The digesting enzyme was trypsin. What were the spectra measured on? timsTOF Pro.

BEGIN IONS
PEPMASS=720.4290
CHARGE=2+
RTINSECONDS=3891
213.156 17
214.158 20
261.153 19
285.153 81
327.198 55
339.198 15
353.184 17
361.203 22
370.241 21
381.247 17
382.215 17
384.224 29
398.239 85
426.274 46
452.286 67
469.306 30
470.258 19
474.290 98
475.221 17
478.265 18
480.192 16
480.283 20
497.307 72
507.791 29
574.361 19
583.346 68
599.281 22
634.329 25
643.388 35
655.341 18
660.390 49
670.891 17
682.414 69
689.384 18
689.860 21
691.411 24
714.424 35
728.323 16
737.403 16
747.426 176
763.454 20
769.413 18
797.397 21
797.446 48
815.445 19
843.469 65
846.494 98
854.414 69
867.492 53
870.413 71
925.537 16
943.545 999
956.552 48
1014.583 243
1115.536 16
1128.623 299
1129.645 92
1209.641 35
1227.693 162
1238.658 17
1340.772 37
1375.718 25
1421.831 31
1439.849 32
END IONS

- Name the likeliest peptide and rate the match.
  * VLVNAPVSSVLVDK, 0.99

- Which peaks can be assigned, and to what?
  943.545  y9
1128.623  y11
1014.583  y10
747.426  y7
1227.693  y12
474.290  y4
846.494  y8
398.239  int(LVNA)
285.153  int(VNA)
497.307  b5
583.346  int(PVSSVL)
867.492  b9
660.390  y6
426.274  b4
1340.772  y13
1439.849  precursor
507.791  y10(2+)
361.203  y3
480.283  b5-17
470.258  int(PVSSV)
670.891  y13(2+)
213.156  b2
925.537  y9-18
Probably co-isolated: EVVM(ox)LGYGSMIAR [z=2] - b4 475.221, y6 634.329, y7 797.397, y8 854.414